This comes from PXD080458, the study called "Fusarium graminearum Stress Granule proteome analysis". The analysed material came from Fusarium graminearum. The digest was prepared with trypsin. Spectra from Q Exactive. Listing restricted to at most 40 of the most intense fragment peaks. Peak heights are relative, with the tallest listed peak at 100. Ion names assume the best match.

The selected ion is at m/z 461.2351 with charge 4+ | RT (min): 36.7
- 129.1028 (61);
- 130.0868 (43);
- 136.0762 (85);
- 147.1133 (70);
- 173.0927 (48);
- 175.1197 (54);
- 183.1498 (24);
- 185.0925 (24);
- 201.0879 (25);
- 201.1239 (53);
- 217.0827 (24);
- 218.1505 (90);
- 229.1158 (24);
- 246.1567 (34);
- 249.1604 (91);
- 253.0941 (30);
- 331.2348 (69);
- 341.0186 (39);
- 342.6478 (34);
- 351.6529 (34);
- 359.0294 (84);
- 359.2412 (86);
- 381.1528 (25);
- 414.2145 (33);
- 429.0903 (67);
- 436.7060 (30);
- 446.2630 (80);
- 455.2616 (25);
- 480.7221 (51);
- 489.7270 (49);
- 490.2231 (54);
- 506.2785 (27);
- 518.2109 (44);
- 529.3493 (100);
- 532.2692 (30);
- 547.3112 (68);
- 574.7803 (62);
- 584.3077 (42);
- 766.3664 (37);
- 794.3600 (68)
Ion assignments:
147.1133  y1 +K
218.1505  y2 +A
331.2348  y3 +L
446.2630  y4 +D
547.3112  y5 +T
414.2145  b3 +YIH
794.3600  b6 +DQH
489.7270  b8^2 +PS
574.7803  b10^2 +IG
129.1028  y1-H2O
130.0868  y1-NH3
201.1239  y2-NH3
584.3077  y11-H2O^2
480.7221  b8-H2O^2
249.1604  a2
766.3664  a6
185.0925  int(PS)
217.0827  int(TD)
253.0941  int(HD)
381.1528  int(HDQ)
518.2109  int(HDQH)
136.0762  Imm-Y
Match: YIHDQHPSIGFTDLAK - very strong
Precursor mass error: +0.3 ppm; Backbone bonds with an ion: 9 of 15; Source protein: glutamine--fructose-6-phosphate transaminase (isomerizing) (FUG_LOCUS257679, I7L9F6); Location: 150-165; Order not fixed by the main ion series: Y1-H3, D4-H6, P7-S8, I9-G10